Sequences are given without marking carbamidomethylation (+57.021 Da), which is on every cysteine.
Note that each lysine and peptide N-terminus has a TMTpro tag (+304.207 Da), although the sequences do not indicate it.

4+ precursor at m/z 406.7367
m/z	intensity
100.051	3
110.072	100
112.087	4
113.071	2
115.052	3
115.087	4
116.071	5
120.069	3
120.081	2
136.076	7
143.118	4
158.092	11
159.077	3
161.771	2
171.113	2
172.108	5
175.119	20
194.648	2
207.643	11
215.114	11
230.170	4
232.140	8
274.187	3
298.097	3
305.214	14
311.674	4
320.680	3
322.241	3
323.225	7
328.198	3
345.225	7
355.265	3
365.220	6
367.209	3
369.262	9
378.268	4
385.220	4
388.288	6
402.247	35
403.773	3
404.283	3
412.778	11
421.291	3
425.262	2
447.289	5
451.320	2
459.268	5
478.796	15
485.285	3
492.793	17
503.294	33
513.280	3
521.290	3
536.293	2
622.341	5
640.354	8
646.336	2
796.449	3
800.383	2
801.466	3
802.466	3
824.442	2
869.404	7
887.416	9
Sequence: KSCHTGLGR (prob. 99%)
Calculated mass: 1622.9172 Da
Precursor error: +0.3 ppm
Intensity explained: 70%
Backbone bonds with an ion: 8 of 8
Order not fixed by the main ion series: none
Fragment ions:
100.051	3	?
110.072	100	imm H
112.087	4	imm R-NH3
113.071	2	?
115.052	3	?
115.087	4	?
116.071	5	?
120.069	3	?
120.081	2	?
136.076	7	?
143.118	4	int GL-CO
158.092	11	y1-NH3
159.077	3	int TG
161.771	2	?
171.113	2	int GL
172.108	5	?
175.119	20	y1
194.648	2	?
207.643	11	?
215.114	11	y2-NH3
230.170	4	?
232.140	8	y2
274.187	3	?
298.097	3	int CH
305.214	14	cleaved tag
311.674	4	y6-H2O++
320.680	3	y6++
322.241	3	?
323.225	7	?
328.198	3	y3-NH3
345.225	7	y3
355.265	3	?
365.220	6	?
367.209	3	?
369.262	9	b1++
378.268	4	?
385.220	4	y4-NH3
388.288	6	?
402.247	35	y4
403.773	3	b2-H2O++
404.283	3	?
412.778	11	b2++
421.291	3	?
425.262	2	?
447.289	5	?
451.320	2	?
459.268	5	?
478.796	15	?
485.285	3	y5-H2O
492.793	17	b3++
503.294	33	y5
513.280	3	?
521.290	3	?
536.293	2	?
622.341	5	y6-H2O
640.354	8	y6
646.336	2	?
796.449	3	?
800.383	2	y7
801.466	3	?
802.466	3	?
824.442	2	?
869.404	7	y8-H2O
887.416	9	y8

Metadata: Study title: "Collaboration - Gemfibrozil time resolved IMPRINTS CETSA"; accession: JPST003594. Biological source: Homo sapiens. Recorded for this sample: strain: PC3; fraction: 17. The digest was prepared with trypsin. Peptides were fragmented with HCD and the spectra were recorded on Q Exactive.